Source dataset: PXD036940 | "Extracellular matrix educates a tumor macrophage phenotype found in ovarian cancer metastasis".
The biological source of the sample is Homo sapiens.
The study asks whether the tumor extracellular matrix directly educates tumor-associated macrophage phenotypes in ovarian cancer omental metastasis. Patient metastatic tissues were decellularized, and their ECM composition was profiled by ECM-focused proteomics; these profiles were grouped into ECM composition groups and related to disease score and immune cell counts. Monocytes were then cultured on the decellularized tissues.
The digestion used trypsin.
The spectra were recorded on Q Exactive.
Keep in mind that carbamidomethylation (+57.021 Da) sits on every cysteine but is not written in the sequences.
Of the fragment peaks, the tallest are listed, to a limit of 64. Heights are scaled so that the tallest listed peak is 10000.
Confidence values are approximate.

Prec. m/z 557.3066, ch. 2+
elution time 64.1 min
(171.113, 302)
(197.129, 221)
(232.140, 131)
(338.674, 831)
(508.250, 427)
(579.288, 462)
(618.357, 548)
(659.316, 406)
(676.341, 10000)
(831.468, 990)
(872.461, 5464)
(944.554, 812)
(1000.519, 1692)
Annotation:
  232.140 y2 +GR
  508.250 y4 +FE
  579.288 y5 +A
  676.341 y6 +P
  338.674 y6 2+
  872.461 y8 +PV
  1000.519 y10 +GA
  171.113 b2 +LG
  659.316 y6-NH3
  197.129 internal PV
Proposed peptide: LGAPVPAFEGR (0.99)
Mods: none | Molecular formula: C51H80N14O14 | Species: Homo sapiens | Peptide ends: one end was not made by the enzyme